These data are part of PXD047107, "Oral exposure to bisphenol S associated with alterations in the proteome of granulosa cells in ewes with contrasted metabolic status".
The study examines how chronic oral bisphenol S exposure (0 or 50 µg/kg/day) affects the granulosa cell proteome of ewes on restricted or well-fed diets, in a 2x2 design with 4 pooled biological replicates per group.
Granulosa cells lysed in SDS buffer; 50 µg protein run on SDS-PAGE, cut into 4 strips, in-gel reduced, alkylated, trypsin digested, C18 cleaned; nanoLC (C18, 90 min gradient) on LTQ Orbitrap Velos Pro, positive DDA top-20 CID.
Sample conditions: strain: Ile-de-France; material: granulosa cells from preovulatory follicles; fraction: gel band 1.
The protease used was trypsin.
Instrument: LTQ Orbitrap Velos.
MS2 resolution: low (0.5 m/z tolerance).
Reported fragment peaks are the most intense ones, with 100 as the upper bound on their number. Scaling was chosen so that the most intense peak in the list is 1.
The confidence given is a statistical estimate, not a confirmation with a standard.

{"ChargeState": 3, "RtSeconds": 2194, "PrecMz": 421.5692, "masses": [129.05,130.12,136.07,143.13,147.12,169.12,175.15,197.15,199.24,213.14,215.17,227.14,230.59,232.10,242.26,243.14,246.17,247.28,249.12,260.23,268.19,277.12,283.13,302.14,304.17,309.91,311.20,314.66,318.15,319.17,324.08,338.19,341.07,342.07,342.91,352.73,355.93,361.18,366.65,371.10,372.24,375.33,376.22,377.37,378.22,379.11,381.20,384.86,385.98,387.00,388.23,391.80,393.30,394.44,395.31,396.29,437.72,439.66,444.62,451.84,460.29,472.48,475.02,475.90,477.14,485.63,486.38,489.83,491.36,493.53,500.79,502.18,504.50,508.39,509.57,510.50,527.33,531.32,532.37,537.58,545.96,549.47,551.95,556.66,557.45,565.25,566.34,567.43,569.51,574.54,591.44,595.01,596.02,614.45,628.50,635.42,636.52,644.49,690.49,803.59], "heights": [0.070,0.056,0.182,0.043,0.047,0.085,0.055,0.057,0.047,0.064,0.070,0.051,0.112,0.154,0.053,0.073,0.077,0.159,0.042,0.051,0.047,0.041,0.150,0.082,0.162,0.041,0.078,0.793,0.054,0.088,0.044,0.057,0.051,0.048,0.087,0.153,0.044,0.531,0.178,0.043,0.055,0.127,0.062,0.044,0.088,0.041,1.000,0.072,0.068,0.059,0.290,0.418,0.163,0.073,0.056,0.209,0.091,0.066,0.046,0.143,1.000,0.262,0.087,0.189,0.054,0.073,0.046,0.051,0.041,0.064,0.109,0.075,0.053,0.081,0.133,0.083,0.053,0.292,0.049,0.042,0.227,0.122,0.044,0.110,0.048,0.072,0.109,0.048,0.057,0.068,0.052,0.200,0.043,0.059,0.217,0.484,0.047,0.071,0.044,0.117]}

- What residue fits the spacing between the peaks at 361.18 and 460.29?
  That is a gap of 99.11, so it matches valine (V) (residue mass 99.07).

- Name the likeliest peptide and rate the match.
  MKVLYPAVEGR (99%)

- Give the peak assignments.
  y1 +R 175.15, y2 +G 232.10, y3 +E 361.18, y4 +V 460.29, y5 +A 531.32, y6 +P 628.50, y6++ 314.66, y7++ +Y 396.29, y10++ +KVL 566.34, y10+++ 378.22, b2 +MK 260.23, b5 +VLY 635.42, b6++ +P 366.65, b7 +A 803.59, b8++ +V 451.84, b2-NH3 243.14, b7-H2O++ 393.30, Y immonium 136.07, y5 isotope 532.37, b5 isotope 636.52

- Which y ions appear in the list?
  y1, y2, y3, y4, y5, y6, y7 and y10.

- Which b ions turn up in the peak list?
  b2, b5, b6, b7 and b8.

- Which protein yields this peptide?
  5'-nucleotidase ecto (NT5E, A0AC11AXC4), residues 535 to 545.